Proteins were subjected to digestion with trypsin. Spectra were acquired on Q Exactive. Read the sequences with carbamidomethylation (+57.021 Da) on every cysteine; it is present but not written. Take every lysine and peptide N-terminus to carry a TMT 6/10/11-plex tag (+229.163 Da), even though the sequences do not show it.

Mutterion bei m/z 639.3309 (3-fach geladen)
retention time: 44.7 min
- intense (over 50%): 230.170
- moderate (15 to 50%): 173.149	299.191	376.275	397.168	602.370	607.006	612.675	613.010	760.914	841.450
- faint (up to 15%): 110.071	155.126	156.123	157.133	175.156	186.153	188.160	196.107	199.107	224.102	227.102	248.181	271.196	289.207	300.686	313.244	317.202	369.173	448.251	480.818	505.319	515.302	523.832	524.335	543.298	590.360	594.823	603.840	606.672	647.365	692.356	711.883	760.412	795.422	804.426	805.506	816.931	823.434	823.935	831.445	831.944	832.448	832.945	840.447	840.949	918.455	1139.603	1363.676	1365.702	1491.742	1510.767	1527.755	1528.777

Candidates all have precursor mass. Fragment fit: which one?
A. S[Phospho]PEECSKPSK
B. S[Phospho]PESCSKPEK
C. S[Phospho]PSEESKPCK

S[Phospho]PESCSKPEK, candidate B. How many b and y ions match? 5 for A, 8 for B and 5 for C.

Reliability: 98%
Identified fragments: [(230.170, "intact tag"), (369.173, "a1"), (376.275, "y1"), (397.168, "b1"), (505.319, "y2"), (523.832, "y5^2"), (524.335, "y5^2 M+1"), (602.370, "y3"), (606.672, "prec-H3PO4^3"), (647.365, "y7^2"), (711.883, "y8^2"), (760.412, "y9^2"), (760.914, "y9^2 M+1")]